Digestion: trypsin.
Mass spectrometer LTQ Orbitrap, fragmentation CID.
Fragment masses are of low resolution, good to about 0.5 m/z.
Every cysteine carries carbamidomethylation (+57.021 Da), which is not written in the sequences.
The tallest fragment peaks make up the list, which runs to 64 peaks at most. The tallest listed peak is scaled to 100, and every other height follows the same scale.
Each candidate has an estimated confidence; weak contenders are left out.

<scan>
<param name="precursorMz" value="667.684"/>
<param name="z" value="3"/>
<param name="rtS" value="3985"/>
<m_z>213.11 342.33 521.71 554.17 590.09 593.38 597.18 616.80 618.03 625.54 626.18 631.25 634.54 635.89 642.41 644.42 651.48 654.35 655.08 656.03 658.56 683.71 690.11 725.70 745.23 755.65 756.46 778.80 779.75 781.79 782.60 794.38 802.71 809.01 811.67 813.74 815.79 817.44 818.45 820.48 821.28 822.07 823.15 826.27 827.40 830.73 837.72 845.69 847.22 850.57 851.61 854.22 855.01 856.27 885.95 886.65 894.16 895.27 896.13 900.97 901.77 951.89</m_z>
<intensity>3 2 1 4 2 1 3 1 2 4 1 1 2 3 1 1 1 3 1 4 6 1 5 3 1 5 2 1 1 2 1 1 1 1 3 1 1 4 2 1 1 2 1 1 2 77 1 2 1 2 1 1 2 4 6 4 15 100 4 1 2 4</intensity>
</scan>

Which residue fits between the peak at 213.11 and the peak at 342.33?
The difference is 129.22, which corresponds to glutamate (E), residue mass 129.04.

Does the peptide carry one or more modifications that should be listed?
No reportable modification.

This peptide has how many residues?
19 residues in total.

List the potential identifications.
#1 VIEPLAEASFDGKDGLSPR	99%

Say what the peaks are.
213.11  b2
342.33  b3
590.09  y11++
625.54  y12++
690.11  y13++
725.70  y14++
830.73  y16++
885.95  y17-H2O++
895.27  y17++

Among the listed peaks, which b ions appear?
b2 and b3.

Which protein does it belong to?
ABC transporter substrate-binding protein (E0H31_26820, A0A8G2IVY8, Rhizobium leguminosarum), residues 67 to 85 (not unique: other genes encoding it, 1).

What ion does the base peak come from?
m/z 895.27 represents y17++, namely the last 17 residues (EPLAEASFDGKDGLSPR), charge 2+.

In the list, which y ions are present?
y11, y12, y13, y14, y16 and y17.